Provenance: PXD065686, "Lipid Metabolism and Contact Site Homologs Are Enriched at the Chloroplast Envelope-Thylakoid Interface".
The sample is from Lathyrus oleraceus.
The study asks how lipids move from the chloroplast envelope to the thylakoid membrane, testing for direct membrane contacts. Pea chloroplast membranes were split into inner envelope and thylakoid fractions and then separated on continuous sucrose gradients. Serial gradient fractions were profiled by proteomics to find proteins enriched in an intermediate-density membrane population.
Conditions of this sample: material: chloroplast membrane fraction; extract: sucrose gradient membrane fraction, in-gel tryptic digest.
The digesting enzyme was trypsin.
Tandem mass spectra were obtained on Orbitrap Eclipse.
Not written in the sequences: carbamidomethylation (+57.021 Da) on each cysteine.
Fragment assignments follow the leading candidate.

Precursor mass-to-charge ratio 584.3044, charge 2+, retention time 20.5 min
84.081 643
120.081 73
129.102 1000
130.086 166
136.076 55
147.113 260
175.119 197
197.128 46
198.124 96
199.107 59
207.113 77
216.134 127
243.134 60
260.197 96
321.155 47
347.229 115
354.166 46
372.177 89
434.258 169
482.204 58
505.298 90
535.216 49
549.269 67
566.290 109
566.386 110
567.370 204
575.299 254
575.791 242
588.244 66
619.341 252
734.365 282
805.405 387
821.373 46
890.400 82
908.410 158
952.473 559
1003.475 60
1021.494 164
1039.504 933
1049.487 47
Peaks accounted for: 147.113 y(1), 260.197 y(2), 347.229 y(3), 434.258 y(4), 505.298 y(5), 619.341 y(6), 734.365 y(7), 805.405 y(8), 952.473 y(9), 1039.504 y(10), 216.134 b(2), 549.269 b(5), 821.373 b(8), 908.410 b(9), 1021.494 b(10), 129.102 y(1)-18, 130.086 y(1)-17, 198.124 b(2)-18, 199.107 b(2)-17, 890.400 b(9)-18, 1003.475 b(10)-18, 575.299 precursor-18^2, 575.791 precursor-17^2, 84.081 imm(K-17), 120.081 imm(F)
Candidates:
  KSFADNASSLK (99%)
Elemental formula: C50H82N14O18; Matched intensity: 84%; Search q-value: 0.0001; From protein: Membrane-associated protein VIPP1, chloroplastic (VIPP1, Q03943); Position in protein: 155-165; Species: Pisum sativum; Observed mass: 1166.594 Da